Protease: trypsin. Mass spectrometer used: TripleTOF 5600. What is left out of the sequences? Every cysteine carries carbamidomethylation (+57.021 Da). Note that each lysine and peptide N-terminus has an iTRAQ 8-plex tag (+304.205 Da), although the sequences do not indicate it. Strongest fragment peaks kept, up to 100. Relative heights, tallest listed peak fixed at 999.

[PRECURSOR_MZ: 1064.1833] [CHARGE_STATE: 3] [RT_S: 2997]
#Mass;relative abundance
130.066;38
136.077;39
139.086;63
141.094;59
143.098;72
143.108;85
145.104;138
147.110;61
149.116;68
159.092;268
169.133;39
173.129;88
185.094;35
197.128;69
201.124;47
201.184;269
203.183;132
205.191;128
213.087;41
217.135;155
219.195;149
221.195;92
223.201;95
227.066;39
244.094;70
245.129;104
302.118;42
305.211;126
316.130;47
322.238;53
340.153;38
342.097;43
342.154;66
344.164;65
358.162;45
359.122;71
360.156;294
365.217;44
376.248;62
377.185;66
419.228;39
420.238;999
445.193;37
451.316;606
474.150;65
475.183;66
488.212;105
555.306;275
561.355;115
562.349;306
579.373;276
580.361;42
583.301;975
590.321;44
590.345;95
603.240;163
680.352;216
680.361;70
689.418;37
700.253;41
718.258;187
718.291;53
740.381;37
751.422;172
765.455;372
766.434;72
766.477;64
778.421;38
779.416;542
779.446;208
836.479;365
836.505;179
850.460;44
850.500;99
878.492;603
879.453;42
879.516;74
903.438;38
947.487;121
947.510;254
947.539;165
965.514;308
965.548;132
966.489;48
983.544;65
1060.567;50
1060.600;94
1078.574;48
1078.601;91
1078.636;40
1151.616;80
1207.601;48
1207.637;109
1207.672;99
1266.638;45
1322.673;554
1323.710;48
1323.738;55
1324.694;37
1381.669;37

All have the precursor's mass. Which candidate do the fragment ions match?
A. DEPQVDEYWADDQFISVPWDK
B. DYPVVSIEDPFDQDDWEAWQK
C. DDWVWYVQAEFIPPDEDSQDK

B - DYPVVSIEDPFDQDDWEAWQK.

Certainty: 99%
Peaks accounted for: Y immonium (136.08) | W immonium (159.09) | int. PV-CO (169.13) | int. SI-CO (173.13) | int. PV (197.13) | int. SI (201.12) | int. DP (213.09) | int. PF-CO (217.14) | int. PF (245.13) | cleaved tag (305.21) | int. WE (316.13) | int. IED (358.16) | int. DPF (360.16) | b1+ (420.24) | int. SIED (445.19) | y1+ (451.32) | int. DPFD (475.18) | int. PFDQ (488.21) | a2+ (555.31) | y2-NH3+ (562.35) | y2+ (579.37) | b2+ (583.30) | int. PFDQD (603.24) | b3+ (680.35) | a4+ (751.42) | y3+ (765.46) | b4+ (779.42) | y4+ (836.51) | a5+ (850.50) | b5+ (878.49) | b6-H2O+ (947.51) | y5-H2O+ (947.54) | b6+ (965.51) | y5+ (965.55) | b7-H2O+ (1060.60) | b7+ (1078.60) | y6+ (1151.62) | b8+ (1207.64) | y7+ (1266.64) | b9+ (1322.67) | y8+ (1381.67)